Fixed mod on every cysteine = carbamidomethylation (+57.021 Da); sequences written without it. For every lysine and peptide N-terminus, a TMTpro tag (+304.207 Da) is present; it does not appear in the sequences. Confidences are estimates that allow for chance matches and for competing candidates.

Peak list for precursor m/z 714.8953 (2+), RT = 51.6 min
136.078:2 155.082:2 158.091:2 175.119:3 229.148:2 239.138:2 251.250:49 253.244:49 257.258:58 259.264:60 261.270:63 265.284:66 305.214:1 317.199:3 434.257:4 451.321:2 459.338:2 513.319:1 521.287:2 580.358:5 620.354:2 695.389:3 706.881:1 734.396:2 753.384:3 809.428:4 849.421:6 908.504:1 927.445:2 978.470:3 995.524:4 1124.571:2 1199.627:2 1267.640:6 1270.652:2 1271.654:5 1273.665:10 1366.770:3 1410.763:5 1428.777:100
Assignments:
tag ion	305.214
b1	434.257
y1	451.321
b2	521.287
y2	580.358
b3	620.354
y3	695.389
b4	734.396
y4	809.428
b5	849.421
y5	908.504
b6	978.470
y6	995.524
prec	1428.777
Potential peptides:
1. ESVNDEK (90%)
Calculated mass: 1427.7753 Da; Mass error: +0.5 ppm; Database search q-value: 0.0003; Order not fixed by the main ion series: none

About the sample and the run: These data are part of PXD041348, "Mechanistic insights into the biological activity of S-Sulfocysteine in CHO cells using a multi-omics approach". Sample: Cricetulus griseus. The digest was prepared with trypsin. The instrument was timsTOF Pro.